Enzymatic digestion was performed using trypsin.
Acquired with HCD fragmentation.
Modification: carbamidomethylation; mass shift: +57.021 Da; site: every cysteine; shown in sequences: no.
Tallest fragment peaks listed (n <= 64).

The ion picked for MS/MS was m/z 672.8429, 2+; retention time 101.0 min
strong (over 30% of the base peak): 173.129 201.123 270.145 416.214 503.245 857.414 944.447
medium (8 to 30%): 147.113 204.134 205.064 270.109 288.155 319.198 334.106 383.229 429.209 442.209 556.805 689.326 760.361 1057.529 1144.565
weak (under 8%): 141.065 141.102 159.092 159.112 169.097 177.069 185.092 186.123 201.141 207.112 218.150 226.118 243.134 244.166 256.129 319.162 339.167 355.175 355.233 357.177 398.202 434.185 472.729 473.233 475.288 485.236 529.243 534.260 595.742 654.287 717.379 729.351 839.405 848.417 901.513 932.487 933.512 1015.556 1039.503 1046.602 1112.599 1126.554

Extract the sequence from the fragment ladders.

Precursor: m/z 672.8429; charge: 2+; neutral mass: 1343.671 Da.

Reading from the C-terminal end, the y series starts at water plus a proton (19.018):
y1 147.113: +128.095 = K
y2 204.134: +57.021 = G
y3 319.162: +115.028 = D
y4 416.214: +97.052 = P
y5 503.245: +87.031 = S
y6 689.326: +186.081 = W
y7 760.361: +71.035 = A
y8 857.414: +97.053 = P
y9 944.447: +87.033 = S
y10 1057.529: +113.082 = L/I
y11 1144.565: +87.036 = S
Spacing between the final y ion and MH+: 200.11 = a gap, perhaps L/I + S, or T + V

From the N-terminus, the b series, with one proton (1.007) as its origin:
b2 201.123: +200.116 = a gap, perhaps L/I + S, or T + V
b3 288.155: +87.032 = S

Reading, N- to C-terminus: [200.116 Da]SLSPAWSPDGK (unresolved stretches are given as masses). L is written for L/I.

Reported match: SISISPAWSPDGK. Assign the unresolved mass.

- SI: calculated 200.116, observed 200.116
The whole peptide comes to 1343.672 Da, against 1343.671 measured.

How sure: confident
Identified fragments:
ion	m/z
a2	173.129
y8	857.414
y4	416.214
y9	944.447
b2	201.123
y5	503.245
b3-H2O	270.145
b3	288.155
y11	1144.565
y6	689.326
y7	760.361
y2	204.134
y1	147.113
internal SPAW	442.209
y10	1057.529
internal PDG	270.109
y8^2	429.209
b4-H2O	383.229
y4-H2O	398.202
immonium W	159.092
internal SPA	256.129
y5-H2O	485.236
y8-H2O	839.405
internal PAW	355.175
internal SP	185.092
internal PA	169.097
y3	319.162
y2-H2O	186.123
y9^2	472.729
y11-H2O	1126.554
internal PAWSPD	654.287
internal PA-CO	141.102